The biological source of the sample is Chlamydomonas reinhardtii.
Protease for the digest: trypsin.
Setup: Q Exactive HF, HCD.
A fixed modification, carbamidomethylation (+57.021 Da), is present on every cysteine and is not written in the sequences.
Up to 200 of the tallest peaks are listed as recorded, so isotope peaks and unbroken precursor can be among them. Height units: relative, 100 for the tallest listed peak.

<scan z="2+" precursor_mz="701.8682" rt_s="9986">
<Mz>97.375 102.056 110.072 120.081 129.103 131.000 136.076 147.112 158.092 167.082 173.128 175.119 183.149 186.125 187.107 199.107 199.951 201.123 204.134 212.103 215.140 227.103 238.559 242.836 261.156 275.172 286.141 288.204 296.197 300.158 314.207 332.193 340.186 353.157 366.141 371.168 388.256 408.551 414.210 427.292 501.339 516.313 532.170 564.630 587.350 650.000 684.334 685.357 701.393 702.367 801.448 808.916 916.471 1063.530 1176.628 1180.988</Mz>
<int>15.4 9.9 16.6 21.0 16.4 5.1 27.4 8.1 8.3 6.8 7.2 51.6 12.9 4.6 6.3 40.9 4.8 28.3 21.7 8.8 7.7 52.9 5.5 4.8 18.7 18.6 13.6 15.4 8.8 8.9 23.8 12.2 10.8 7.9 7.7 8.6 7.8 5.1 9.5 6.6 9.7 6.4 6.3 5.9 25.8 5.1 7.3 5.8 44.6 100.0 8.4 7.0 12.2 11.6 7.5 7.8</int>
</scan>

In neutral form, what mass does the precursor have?
1401.722 Da, which is the difference m/z − 1.00728 multiplied by 2.

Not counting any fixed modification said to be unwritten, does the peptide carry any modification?
No, nothing to report.

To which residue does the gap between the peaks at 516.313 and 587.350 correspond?
The distance between the peaks is 71.037, which fits the residue mass of alanine (A), 71.037.

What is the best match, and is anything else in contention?
PELFDVDAVIER (0.99)

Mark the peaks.
175.119 y1 | 516.313 y4 | 587.350 y5 | 801.448 y7 | 916.471 y8 | 1176.628 y10 | 227.103 b2 | 340.186 b3 | 158.092 y1-NH3 | 685.357 y6-NH3 | 199.107 a2 | 286.141 internal VDA | 102.056 immonium E | 120.081 immonium F

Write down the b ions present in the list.
b2 and b3.

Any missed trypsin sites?
It has none.

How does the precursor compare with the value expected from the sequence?
The m/z should be 701.8643 in theory, so the error is +5.6 ppm.